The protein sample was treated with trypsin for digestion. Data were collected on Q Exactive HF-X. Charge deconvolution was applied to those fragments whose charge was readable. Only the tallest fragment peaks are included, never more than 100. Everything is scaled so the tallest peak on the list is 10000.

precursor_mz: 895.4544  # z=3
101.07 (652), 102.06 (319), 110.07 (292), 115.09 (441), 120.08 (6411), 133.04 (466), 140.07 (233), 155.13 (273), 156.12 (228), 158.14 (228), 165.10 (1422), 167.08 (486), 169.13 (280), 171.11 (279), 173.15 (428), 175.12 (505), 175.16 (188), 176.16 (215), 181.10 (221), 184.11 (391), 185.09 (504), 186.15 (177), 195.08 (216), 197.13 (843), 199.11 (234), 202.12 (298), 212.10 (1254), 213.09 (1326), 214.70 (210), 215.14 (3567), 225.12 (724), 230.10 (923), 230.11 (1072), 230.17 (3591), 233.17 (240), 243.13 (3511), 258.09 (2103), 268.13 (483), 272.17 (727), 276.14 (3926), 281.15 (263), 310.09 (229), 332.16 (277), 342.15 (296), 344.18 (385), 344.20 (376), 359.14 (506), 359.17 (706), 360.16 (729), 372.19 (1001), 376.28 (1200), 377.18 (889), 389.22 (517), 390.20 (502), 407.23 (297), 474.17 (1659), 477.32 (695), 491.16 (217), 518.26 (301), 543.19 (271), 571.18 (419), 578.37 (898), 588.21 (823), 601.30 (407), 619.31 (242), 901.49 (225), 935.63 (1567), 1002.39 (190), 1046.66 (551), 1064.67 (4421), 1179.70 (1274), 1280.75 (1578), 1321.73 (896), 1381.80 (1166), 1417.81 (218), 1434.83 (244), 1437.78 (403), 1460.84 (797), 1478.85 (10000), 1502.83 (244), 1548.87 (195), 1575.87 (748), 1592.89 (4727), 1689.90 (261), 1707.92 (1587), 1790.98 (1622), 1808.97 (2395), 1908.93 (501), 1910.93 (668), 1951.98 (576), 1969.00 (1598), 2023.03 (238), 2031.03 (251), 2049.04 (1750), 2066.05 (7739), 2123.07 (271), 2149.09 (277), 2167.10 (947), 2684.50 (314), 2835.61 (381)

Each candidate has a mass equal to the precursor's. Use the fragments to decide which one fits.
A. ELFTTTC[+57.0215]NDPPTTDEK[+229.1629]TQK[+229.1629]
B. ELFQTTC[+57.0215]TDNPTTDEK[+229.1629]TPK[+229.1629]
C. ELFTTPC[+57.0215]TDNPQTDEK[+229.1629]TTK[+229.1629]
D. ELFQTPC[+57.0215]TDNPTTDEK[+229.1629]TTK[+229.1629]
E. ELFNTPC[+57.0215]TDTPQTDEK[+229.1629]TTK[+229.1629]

D; ELFQTPC[+57.0215]TDNPTTDEK[+229.1629]TTK[+229.1629].

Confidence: 99%
Peak labels: 101.07 [immonium Q] | 102.06 [a1] | 120.08 [immonium F] | 133.04 [immonium C(cam)] | 171.11 [int(TP-CO)] | 181.10 [int(TP-H2O)] | 184.11 [int(NP-CO)] | 199.11 [int(TP)] | 202.12 [int(QT-CO)] | 212.10 [int(NP)] | 215.14 [a2] | 225.12 [b2-H2O] | 230.10 [int(PC[+57.0215]-CO)] | 230.11 [int(QT)] | 230.17 [tag ion] | 243.13 [b2] | 258.09 [int(PC[+57.0215])] | 276.14 [int(FQ)] | 359.14 [int(TPC[+57.0215])] | 359.17 [int(FQT-H2O)] | 372.19 [b3-H2O] | 376.28 [y1] | 377.18 [int(FQT)] | 389.22 [int(LFQ)] | 390.20 [b3] | 474.17 [int(PC[+57.0215]TD)] | 477.32 [y2] | 491.16 [int(C[+57.0215]TDN)] | 518.26 [b4] | 578.37 [y3] | 588.21 [int(PC[+57.0215]TDN)] | 601.30 [b5-H2O] | 619.31 [b5] | 901.49 [int(PTTDEK[+229.1629])] | 935.63 [y4] | 1046.66 [y5-H2O] | 1064.67 [y5] | 1179.70 [y6] | 1280.75 [y7] | 1381.80 [y8] | 1460.84 [y9-H2O] | 1478.85 [y9] | 1575.87 [y10-NH3] | 1592.89 [y10] | 1689.90 [y11-H2O] | 1707.92 [y11] | 1808.97 [y12] | 1951.98 [y13-NH3] | 1969.00 [y13] | 2049.04 [y14-NH3] | 2066.05 [y14] | 2149.09 [y15-H2O] | 2167.10 [y15]